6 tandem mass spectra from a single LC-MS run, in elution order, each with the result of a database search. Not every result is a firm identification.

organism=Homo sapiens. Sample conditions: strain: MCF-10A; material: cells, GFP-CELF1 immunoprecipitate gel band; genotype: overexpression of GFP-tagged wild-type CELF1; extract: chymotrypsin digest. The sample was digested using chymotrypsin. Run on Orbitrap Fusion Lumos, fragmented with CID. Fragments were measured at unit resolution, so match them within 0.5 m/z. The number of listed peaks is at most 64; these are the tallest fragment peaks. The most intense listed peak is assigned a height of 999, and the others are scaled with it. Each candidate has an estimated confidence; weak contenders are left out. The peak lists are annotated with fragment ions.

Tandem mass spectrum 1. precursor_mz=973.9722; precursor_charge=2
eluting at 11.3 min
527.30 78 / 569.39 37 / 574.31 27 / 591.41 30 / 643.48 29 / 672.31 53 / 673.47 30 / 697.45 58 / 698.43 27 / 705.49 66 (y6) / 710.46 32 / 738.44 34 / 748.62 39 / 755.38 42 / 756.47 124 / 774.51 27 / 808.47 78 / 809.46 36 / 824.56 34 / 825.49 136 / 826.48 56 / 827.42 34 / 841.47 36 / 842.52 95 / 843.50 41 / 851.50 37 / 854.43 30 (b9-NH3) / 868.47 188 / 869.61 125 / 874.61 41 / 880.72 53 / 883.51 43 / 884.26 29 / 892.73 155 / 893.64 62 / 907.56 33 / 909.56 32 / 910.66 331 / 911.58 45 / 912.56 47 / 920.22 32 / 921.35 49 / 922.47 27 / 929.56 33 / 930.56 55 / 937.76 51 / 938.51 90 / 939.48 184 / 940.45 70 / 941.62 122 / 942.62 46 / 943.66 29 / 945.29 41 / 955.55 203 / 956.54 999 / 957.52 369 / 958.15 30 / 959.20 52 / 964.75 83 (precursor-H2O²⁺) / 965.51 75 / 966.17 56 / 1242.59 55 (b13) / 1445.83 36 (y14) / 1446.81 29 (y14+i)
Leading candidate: GSRNSPGSQVASNPRQAAY, fairly high, 90%
Mods: none
Intensity explained: 6%
Protein: 5'-3' exoribonuclease 2 (XRN2, Q9H0D6)
Location: 444-462
Taxon: Homo sapiens
Neutral mass: 1945.930 Da
Order not shown by the fragments: G1-S5, P6-N13, P14-Y19

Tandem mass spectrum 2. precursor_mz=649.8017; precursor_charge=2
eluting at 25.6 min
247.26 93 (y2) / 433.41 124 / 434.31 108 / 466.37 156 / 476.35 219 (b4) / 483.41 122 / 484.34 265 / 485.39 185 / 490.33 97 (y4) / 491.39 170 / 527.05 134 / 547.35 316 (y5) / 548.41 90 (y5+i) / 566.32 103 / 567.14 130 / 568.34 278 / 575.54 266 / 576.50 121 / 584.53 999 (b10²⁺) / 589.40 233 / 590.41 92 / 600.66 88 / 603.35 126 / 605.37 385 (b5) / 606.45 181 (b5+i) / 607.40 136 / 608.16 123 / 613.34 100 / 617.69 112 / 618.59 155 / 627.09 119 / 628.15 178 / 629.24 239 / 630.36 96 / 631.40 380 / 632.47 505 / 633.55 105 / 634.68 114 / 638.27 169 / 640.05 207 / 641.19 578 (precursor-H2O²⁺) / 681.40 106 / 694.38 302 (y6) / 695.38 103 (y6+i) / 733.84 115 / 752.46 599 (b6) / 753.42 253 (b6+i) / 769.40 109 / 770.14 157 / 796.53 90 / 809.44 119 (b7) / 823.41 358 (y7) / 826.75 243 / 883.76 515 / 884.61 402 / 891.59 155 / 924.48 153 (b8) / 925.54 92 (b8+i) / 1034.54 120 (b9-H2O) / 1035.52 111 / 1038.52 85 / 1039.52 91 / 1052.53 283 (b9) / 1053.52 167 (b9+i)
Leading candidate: HLPQEFGDQDL, low, 50%; or HLPQEFGDQDI, low, 50%
Neutral mass: 1297.589 Da

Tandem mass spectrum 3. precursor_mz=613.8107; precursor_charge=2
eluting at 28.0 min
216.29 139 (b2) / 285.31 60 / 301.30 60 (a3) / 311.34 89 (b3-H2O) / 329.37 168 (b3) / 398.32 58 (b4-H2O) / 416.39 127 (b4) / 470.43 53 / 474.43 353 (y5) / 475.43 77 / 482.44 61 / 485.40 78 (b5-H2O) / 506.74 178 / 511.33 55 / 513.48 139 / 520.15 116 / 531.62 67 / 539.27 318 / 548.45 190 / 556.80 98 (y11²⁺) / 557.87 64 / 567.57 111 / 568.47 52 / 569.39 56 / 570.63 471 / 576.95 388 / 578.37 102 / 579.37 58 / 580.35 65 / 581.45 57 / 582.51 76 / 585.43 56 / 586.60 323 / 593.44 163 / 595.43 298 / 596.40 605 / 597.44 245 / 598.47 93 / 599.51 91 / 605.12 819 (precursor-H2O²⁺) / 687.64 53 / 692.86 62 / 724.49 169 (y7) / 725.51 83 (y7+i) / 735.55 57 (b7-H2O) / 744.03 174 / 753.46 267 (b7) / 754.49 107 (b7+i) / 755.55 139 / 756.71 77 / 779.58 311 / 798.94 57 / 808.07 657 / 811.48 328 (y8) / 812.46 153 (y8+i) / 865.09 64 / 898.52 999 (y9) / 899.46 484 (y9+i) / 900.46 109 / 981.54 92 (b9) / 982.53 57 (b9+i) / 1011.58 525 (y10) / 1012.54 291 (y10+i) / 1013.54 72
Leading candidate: NTLSSLHPMGGL, high, 99%
Mods: none
Intensity explained: 46%
Protein: CUGBP Elav-like family member 1 (CELF1, Q92879)
Location: 245-256
Taxon: Homo sapiens
Neutral mass: 1225.607 Da
Order not shown by the fragments: L6-H7, P8-M9, G10-L12

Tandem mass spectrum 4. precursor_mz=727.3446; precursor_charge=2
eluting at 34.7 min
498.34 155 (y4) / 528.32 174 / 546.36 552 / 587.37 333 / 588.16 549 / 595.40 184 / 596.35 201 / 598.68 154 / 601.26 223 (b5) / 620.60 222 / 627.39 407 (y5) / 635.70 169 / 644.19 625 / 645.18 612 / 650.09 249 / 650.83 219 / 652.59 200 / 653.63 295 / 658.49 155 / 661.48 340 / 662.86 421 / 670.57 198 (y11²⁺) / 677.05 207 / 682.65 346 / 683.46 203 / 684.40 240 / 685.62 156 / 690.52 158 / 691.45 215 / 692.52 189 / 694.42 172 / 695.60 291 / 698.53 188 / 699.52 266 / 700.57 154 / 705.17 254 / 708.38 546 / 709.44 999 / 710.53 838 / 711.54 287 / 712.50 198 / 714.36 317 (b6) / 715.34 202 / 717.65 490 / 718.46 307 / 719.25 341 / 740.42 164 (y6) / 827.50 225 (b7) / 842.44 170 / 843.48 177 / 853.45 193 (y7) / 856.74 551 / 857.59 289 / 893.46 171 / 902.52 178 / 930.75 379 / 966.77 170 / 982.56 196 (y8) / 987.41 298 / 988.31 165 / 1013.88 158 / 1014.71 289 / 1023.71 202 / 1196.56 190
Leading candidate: NDELEIIEGM(ox)KF, fairly high, 90%
Mods: oxidation on M10
Intensity explained: 11%
Protein: 60 kDa heat shock protein, mitochondrial (HSPD1, P10809)
Location: 208-219
Taxon: Homo sapiens
Neutral mass: 1452.675 Da
Order not shown by the fragments: D2-L4, G9-F12

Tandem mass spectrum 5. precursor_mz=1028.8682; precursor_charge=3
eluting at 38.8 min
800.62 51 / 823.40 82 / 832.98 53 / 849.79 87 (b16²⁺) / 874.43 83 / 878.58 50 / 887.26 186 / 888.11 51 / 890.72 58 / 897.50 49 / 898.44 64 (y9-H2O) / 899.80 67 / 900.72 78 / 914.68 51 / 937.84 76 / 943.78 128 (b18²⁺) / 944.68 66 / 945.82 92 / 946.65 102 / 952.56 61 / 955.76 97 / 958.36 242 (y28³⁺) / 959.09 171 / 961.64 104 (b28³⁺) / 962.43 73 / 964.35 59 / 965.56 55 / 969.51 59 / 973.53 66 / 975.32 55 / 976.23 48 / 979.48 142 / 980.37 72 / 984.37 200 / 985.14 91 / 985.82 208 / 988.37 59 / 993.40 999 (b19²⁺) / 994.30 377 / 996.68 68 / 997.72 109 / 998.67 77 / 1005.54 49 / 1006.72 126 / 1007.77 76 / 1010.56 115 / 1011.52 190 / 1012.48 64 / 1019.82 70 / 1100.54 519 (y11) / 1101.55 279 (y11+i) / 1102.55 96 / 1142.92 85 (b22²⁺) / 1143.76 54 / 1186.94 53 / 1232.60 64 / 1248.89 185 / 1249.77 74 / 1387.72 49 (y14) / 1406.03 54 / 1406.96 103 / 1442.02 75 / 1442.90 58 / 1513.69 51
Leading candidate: VLPM(ox)LTIKEDKGTGVVTSVPSDSPDDIAAL, fairly high, 90%
Mods: oxidation on M4
Intensity explained: 34%
Protein: Leucine--tRNA ligase, cytoplasmic (LARS1, Q9P2J5)
Location: 374-403
Taxon: Homo sapiens
Neutral mass: 3083.583 Da
Order not shown by the fragments: V1-L2, P3-V16, T17-S18, P20-D22, S23-A28, A29-L30

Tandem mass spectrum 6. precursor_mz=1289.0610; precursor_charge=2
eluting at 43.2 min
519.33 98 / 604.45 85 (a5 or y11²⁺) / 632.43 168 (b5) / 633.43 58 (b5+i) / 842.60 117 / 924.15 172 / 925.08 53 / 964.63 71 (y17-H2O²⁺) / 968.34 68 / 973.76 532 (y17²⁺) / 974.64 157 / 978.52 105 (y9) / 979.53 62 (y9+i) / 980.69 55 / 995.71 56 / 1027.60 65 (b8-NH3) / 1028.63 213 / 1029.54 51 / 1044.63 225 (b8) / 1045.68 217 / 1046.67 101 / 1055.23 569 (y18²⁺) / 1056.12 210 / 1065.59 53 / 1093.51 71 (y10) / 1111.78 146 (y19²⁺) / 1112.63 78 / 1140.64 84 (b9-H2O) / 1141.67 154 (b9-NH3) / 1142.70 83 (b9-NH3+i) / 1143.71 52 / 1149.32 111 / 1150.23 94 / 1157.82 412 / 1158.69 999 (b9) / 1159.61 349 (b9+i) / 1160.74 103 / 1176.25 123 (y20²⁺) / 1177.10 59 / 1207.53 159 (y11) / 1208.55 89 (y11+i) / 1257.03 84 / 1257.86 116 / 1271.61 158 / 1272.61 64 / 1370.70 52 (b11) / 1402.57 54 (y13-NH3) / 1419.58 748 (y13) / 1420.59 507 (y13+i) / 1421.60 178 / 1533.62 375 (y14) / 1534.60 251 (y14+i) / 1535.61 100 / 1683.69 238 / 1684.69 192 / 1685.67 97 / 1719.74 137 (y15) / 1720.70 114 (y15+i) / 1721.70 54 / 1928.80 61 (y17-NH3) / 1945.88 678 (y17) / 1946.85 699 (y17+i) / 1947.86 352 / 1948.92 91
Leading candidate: LLEIYPEWNPDNDTGHTM(ox)GDPF, high, 98%
Mods: oxidation on M18
Intensity explained: 65%
Protein: Matrin-3 (MATR3, P43243)
Location: 322-343
Taxon: Homo sapiens
Neutral mass: 2576.107 Da
Order not shown by the fragments: P6-E7, P10-D11, T14-F22